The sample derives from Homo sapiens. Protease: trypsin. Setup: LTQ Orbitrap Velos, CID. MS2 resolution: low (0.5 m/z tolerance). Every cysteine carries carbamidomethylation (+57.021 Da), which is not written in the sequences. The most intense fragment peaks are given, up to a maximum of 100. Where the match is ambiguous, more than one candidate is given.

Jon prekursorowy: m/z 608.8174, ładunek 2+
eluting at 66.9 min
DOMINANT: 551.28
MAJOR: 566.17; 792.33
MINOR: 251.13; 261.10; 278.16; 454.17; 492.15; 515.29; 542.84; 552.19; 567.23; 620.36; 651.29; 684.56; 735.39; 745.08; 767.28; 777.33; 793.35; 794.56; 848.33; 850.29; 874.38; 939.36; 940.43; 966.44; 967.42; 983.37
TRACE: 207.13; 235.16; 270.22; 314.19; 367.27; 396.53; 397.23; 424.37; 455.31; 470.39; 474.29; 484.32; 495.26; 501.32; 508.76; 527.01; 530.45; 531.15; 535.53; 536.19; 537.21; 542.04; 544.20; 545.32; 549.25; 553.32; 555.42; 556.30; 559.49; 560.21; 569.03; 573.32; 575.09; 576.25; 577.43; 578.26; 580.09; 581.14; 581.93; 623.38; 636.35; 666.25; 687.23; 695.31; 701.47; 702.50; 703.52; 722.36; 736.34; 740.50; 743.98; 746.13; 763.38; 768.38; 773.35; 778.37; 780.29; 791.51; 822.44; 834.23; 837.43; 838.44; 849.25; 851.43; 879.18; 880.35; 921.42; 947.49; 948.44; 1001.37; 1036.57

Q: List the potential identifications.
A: DR(+6.02)FPEAQWR(+6.02) - 99%

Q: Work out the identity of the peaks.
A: {"b2-17": 261.10, "b2": 278.16, "y3": 495.26, "y8^2": 551.28, "y4": 566.17, "y4 M+1": 567.23, "b5": 651.29, "y5": 695.31, "b6": 722.36, "y6": 792.33, "y6 M+1": 793.35, "b7": 850.29, "b7 M+1": 851.43, "y7-18": 921.42, "y7": 939.36, "y7 M+1": 940.43}